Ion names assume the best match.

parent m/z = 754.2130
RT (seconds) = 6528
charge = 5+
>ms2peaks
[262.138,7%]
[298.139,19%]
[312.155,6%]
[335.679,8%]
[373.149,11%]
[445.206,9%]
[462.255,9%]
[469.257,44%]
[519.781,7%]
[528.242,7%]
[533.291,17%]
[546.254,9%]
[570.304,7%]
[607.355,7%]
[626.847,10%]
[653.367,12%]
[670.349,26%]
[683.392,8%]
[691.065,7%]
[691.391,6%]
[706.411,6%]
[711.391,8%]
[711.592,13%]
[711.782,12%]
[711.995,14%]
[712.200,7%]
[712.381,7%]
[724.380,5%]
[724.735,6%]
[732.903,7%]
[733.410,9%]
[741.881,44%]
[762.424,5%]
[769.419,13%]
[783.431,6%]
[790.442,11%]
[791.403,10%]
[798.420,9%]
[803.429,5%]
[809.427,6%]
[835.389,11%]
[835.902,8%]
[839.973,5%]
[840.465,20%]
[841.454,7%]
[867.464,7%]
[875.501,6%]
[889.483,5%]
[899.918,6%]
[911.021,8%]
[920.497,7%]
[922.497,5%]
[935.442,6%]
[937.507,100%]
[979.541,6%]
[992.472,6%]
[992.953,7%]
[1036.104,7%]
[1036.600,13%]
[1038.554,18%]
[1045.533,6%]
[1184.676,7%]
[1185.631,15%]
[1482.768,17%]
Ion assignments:
y2 262.138
y4 462.255
y5 533.291
y6 670.349
y6^2+ 335.679
y7 769.419
y8 840.465
y9 937.507
y9^2+ 469.257
y10 1038.554
y10^2+ 519.781
y11 1185.631
y14 1482.768
y14^2+ 741.881
y15^2+ 798.420
y33^5+ 711.391
b3 312.155
b14^2+ 790.442
b15^2+ 839.973
b20^3+ 724.735
b21^3+ 762.424
int(PAE) 298.139
int(PAEF) 445.206
int(PAEFT) 546.254
y33^5+ isotope 711.592
Leading candidate: VDPVNFKLLSHCLLVTLAAHLPAEFTPAVHASLDK
Probability: 90%
Next best: nothing close
PTMs: none
Calculated mass: 3766.0280 Da
Backbone bonds with an ion: 15 of 34
Residues whose order the peaks leave open: V1-D2, V4-L14, T16-H20, P22-E24, S32-L33, D34-K35

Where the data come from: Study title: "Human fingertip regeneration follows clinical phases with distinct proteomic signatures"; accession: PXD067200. The sample comes from Homo sapiens. Human fingertip amputations were treated with a silicone finger cap with a reservoir from which wound fluid was collected at regular intervals during regeneration. Wound fluid proteomes were profiled by gel-based LC-MS/MS to characterize four clinically defined regeneration phases (coagulation, hypergranulation, proliferation, epithelialization). Each wound fluid sample was separated on a gel and cut into several regions that were measured separately. Recorded for this sample: material: wound fluid; clinical group: fingertip amputation wound; treatment: silicone finger cap. The digestion used trypsin. Which instrument? Q Exactive HF.